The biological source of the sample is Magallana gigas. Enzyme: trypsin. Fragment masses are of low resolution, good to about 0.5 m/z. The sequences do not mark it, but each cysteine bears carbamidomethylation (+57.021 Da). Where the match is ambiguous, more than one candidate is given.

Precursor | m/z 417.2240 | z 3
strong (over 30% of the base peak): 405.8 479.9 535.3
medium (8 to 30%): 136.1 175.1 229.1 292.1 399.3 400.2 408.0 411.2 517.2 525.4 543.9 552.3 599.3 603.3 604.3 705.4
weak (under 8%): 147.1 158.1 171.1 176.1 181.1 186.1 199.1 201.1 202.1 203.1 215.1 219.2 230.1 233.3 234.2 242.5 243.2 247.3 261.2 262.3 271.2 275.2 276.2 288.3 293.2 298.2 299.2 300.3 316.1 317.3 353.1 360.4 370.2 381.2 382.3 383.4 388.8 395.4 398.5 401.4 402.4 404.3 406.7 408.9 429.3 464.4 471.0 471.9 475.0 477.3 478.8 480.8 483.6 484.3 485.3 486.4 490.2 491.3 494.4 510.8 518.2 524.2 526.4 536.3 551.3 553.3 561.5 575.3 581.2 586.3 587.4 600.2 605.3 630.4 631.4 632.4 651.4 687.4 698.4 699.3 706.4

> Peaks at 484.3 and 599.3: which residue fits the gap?
The peaks are 115.0 apart, matching aspartate (D) with residue mass 115.0.

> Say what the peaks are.
147.1 -> y1 +K, 484.3 -> y4 +TVH, 599.3 -> y5 +D, 698.4 -> y6 +V, 479.9 -> y8^2 +LF, 292.1 -> b2 +YQ, 552.3 -> b4 or b9^2, 411.2 -> precursor-H2O^3, 136.1 -> immonium Y, 600.2 -> y5 iso1, 699.3 -> y6 iso1

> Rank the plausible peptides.
YQLFVDTVHK
Conf.: 99%

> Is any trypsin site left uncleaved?
Zero missed sites.